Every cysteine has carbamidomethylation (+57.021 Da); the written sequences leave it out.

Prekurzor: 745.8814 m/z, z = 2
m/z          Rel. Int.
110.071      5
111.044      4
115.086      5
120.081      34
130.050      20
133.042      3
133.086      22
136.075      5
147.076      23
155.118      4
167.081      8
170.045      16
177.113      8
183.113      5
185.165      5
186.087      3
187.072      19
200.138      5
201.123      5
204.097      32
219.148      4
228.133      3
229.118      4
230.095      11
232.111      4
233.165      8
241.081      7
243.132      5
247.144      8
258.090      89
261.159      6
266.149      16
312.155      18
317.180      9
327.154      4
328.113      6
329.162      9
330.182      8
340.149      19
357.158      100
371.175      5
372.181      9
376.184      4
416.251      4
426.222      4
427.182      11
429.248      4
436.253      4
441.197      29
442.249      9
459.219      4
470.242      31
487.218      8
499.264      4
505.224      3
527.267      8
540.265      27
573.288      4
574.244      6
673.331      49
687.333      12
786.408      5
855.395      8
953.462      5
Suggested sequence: EEVFLSIPCVLGQ (99%)
Theoretical neutral mass: 1489.7487 Da; Error: -0.3 ppm; Matched intensity: 47%; Cleavages seen: 7 of 12; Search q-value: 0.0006; Protein: L-lactate dehydrogenase C chain (Ldhc, P00342); Location: 285-297; Measured neutral mass: 1489.748 Da; Peptide ends: one end was not made by the enzyme; Order not fixed by the main ion series: E1-F4, L5-S6, P8-C9
Identified fragments: 147.076 is y1 +Q; 204.097 is y2 +G; 317.180 is y3 +L; 416.251 is y4 +V; 673.331 is y6 +PC; 786.408 is y7 +I; 505.224 is b4; 130.050 is y1-NH3; 186.087 is y2-H2O; 187.072 is y2-NH3; 241.081 is b2-H2O; 340.149 is b3-H2O; 487.218 is b4-H2O; 687.333 is b6-H2O; 357.158 is int(PCV); 371.175 is int(IPC); 376.184 is int(EVF); 470.242 is int(IPCV); 120.081 is imm. F; 133.042 is imm. C(cam)

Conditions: The sample was taken from Mus musculus. enzyme=trypsin. The instrument was Q Exactive HF. Fragments with a clear isotope pattern were recalculated as singly charged ions.